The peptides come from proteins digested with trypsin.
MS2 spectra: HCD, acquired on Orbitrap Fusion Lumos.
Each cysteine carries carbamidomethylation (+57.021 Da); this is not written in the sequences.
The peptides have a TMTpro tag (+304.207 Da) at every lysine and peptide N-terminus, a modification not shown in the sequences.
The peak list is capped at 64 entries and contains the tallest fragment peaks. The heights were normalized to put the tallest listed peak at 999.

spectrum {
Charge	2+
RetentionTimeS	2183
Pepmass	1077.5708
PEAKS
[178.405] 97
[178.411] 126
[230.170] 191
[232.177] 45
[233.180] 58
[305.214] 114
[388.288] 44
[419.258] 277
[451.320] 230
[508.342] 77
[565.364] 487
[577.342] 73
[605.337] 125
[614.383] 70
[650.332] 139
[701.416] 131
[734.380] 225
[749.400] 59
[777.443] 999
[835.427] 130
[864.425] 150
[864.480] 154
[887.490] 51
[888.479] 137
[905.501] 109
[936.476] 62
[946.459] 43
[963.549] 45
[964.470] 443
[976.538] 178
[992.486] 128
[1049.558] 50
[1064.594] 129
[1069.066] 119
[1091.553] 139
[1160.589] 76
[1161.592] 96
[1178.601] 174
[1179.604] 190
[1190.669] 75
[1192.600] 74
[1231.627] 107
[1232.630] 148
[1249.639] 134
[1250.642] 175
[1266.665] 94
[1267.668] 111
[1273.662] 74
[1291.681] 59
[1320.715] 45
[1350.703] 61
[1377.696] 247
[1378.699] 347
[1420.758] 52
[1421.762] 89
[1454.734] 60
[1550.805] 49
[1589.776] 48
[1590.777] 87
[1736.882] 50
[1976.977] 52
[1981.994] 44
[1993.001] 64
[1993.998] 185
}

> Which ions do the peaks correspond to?
cleaved tag (305.214), b(1) (419.258), y(1) (451.320), y(2) (508.342), y(3) (565.364), a(2) (577.342), b(2) (605.337), b(3) (734.380), y(5) (777.443), b(4) (835.427), y(6)-H2O (887.490), y(6)-NH3 (888.479), y(6) (905.501), a(5) (936.476), b(5)-H2O (946.459), b(5) (964.470), y(7) (976.538), parent-NH3 2+ (1069.066), b(7)-H2O (1160.589), b(7)-H2O iso1 (1161.592), b(7) (1178.601), b(7) iso1 (1179.604), y(9) (1190.669), b(8)-H2O (1231.627), b(8)-H2O iso1 (1232.630), b(8) (1249.639), b(8) iso1 (1250.642), b(9) (1377.696), b(9) iso1 (1378.699), y(11) (1420.758), y(11) iso1 (1421.762), b(11) (1589.776), b(11) iso1 (1590.777)

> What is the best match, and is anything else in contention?
1. NWETEITAQPDGGK | 0.99

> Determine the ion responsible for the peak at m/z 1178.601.
What appears at m/z 1178.601 is b(7), namely the first 7 residues (NWETEIT), charge 1+.

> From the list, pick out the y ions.
y1, y2, y3, y5, y6, y7, y9 and y11.